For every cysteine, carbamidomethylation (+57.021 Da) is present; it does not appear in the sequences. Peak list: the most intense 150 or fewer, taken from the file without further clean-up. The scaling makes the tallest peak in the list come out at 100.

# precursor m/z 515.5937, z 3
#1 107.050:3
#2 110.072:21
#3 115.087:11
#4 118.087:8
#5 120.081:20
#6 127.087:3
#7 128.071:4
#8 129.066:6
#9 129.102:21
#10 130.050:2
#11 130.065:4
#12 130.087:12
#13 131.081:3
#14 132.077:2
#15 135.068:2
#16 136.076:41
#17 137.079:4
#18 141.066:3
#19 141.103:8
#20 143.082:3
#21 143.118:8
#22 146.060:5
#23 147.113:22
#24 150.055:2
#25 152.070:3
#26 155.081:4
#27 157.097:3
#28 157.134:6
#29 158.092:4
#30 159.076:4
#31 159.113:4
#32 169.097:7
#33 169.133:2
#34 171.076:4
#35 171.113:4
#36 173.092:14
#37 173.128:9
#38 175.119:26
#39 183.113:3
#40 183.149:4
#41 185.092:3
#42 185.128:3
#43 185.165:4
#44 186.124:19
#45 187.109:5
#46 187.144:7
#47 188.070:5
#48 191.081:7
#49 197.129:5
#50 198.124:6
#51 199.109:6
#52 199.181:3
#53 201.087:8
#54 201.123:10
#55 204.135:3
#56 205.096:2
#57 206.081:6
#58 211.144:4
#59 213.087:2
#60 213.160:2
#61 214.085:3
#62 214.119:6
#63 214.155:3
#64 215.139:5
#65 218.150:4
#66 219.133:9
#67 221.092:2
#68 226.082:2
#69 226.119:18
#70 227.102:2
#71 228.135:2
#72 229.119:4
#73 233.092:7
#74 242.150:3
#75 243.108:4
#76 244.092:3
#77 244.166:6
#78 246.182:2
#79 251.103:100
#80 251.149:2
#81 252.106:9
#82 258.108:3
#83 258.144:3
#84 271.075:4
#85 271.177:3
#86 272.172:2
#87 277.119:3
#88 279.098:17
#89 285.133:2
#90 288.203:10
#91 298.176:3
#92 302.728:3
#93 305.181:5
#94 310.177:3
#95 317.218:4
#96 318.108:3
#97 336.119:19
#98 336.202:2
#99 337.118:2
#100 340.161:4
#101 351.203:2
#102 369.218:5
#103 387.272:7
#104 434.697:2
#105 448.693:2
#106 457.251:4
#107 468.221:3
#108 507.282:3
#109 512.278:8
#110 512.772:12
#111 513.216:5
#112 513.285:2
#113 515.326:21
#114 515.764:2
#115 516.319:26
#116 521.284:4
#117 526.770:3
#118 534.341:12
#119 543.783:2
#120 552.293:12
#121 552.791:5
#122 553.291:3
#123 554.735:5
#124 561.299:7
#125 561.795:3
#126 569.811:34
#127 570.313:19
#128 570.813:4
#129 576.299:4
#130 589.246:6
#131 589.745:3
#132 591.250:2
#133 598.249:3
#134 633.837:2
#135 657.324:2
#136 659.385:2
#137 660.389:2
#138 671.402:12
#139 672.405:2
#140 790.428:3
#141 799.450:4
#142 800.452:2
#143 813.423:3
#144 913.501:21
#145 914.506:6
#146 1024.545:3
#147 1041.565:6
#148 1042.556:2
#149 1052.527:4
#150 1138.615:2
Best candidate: DYGAPQNQHFVLR
Conf.: near certain
Modified residues: none | Formula: C69H101N21O20 | Calculated monoisotopic mass: 1543.7532 Da | Share of listed intensity explained: 49% | Backbone bonds with an ion: 10 of 12 | Source protein: RRM domain-containing protein (hrpf-1, Q9BIB7) | Neutral mass: 1543.759 Da | Order not shown by the fragments: D1-Y2, N7-Q8
What each peak is: 251.103 a2+; 136.076 immonium Y; 569.811 y9++; 175.119 y1+; 110.072 immonium H; 913.501 y7+; 120.081 immonium F; 336.119 b3+; 570.313 y9++ isotope; 226.119 internal PQ; 279.098 b2+; 671.402 y5+; 534.341 y4+; 512.772 y8-NH3++; 288.203 y2+; 252.106 a2+ isotope; 141.103 internal AP-CO; 387.272 y3+; 561.299 y9-NH3++; 169.097 internal AP; 198.124 internal PQ-CO; 914.506 y7+ isotope; 129.066 internal GA; 1041.565 y8+; 340.161 internal PQN; 570.813 y9++ 2nd isotope; 243.108 internal QN; 521.284 y8++; 158.092 y1-NH3+; 185.165 internal VL-CO; 457.251 y7++; 137.079 immonium Y isotope; 318.108 b3-H2O+; 468.221 internal PQNQ; 561.795 y9-NH3++ isotope; 271.177 y2-NH3+; 1138.615 y9+; 221.092 internal YG; 336.202 y5++; 285.133 internal HF; 633.837 y11++; 672.405 y5+ isotope; 213.160 internal VL

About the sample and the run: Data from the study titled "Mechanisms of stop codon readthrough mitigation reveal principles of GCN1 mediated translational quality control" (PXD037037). Species listed for the study: Caenorhabditis elegans and Homo sapiens. Digest: trypsin. Tandem mass spectra were obtained on Q Exactive HF by means of HCD fragmentation.